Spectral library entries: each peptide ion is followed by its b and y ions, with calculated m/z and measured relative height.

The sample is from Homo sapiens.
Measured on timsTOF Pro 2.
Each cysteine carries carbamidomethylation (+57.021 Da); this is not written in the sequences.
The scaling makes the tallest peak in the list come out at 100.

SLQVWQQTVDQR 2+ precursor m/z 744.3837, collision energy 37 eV
303.178 100 y2
329.182 89 b3
418.204 37 y3
428.250 31 b4
517.273 57 y4
614.330 17 b5
618.321 39 y5
746.379 33 y6
870.447 34 b7
874.438 37 y7
1060.517 56 y8
1159.585 33 y9

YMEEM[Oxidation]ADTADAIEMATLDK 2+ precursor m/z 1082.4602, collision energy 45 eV
375.224 57 y3
476.271 21 y4
547.309 81 y5
553.196 81 b4
678.349 21 y6
700.232 89 b5
991.513 100 y9
1058.380 30 b9

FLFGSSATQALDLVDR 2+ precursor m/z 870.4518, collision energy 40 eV
261.160 72 b2
290.146 68 y2
389.214 22 y3
408.228 42 b3
465.250 35 b4
502.298 48 y4
552.282 72 b5
617.325 70 y5
639.314 100 b6
710.351 33 b7
730.409 47 y6
801.446 38 y7
811.398 22 b8
929.505 38 y8
1010.494 48 b10
1030.553 73 y9
1101.590 17 y10
1188.622 48 y11
1275.654 52 y12

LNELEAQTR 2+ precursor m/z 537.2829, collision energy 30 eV
228.134 31 b2
276.167 13 y2
357.177 49 b3
404.225 21 y3
470.261 22 b4
475.262 97 y4
604.305 100 y5
717.389 86 y6
846.432 64 y7
899.447 28 b8
960.474 25 y8

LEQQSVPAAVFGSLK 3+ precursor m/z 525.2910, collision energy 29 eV
371.193 60 b3
445.261 100 y9++
551.319 56 y5
586.283 38 b5
650.387 27 y6
685.352 82 b6
721.424 50 y7
889.514 12 y9

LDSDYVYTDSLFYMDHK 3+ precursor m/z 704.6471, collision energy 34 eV
229.118 52 b2
284.172 50 y2
316.150 50 b3
347.155 25 y5++
399.199 12 y3
420.689 39 y6++
431.177 52 b4
477.231 68 y7++
530.239 35 y4
594.241 100 b5
628.784 40 y10++
693.302 31 y5
693.309 44 b6
710.316 65 y11++
759.850 74 y12++
840.371 54 y6
841.382 29 y13++
898.895 32 y14++
942.411 30 y15++
953.455 26 y7
999.925 9 y16++
1040.487 19 y8
1256.562 18 y10
1419.625 9 y11

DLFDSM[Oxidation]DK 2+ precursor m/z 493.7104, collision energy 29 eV
262.140 33 y2
376.187 56 b3
409.175 41 y3
496.207 62 y4
611.234 52 y5
758.303 100 y6
871.387 39 y7

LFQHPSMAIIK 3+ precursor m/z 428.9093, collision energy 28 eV
260.197 38 y2
355.685 76 b6++
373.281 68 y3
389.218 45 b3
444.318 36 y4
448.755 100 y8++
526.277 41 b4
575.359 44 y5
586.318 39 y10++
623.330 15 b5
662.391 33 y6
710.362 35 b6
759.443 61 y7
841.403 30 b7
896.502 76 y8
912.440 36 b8

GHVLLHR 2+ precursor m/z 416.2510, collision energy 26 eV
195.088 6 b2
294.156 23 b3
312.178 6 y2
407.240 10 b4
425.262 24 y3
520.324 5 b5
538.346 79 y4
637.414 100 y5
657.383 2 b6

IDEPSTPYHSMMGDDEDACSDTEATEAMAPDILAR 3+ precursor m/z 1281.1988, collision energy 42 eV
359.240 56 y3
542.246 34 b5
684.404 100 y6
740.346 30 b7
755.441 31 y7
886.482 65 y8
925.917 83 y17++
957.519 36 y9
1187.609 13 y11

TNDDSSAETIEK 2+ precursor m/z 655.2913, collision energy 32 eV
216.098 100 b2
331.125 63 b3
389.239 95 y3
490.287 68 y4
619.330 61 y5
690.367 49 y6
777.399 37 y7
820.296 19 b8
864.431 46 y8
979.458 49 y9

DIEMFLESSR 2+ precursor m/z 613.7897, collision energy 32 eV
229.118 58 b2
358.161 46 b3
489.201 32 b4
591.310 14 y5
738.378 60 y6
869.419 100 y7